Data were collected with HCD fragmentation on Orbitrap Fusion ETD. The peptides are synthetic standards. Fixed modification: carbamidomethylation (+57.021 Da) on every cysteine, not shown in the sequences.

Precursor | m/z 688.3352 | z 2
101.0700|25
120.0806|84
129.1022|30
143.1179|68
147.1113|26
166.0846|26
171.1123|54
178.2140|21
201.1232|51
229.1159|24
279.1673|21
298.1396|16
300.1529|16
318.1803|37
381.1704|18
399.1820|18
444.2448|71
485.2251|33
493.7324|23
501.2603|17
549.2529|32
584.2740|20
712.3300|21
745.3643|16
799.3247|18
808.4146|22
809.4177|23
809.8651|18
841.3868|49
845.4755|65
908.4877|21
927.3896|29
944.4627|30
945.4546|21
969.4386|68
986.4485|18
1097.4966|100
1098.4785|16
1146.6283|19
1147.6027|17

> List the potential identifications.
AVEFHQEQQIF 99%

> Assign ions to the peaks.
b(9) (1097.4966), imm F (120.0806), b(8) (969.4386), a(2) (143.1179), b(2) (171.1123), int. VE-CO (201.1232), b(7) (841.3868), b(8)++ (485.2251), b(9)++ (549.2529), y(1) (166.0846), imm Q (101.0700), int. VE (229.1159), y(2) (279.1673), b(6) (712.3300), b(5) (584.2740), b(3) (300.1529)

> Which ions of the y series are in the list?
y1 and y2.

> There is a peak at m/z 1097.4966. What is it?
The signal at m/z 1097.4966 is annotated b(9): the first 9 residues (AVEFHQEQQ), charge 1+.

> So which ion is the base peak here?
mz=1097.4966; ion=b(9); description=the first 9 residues (AVEFHQEQQ), charge 1+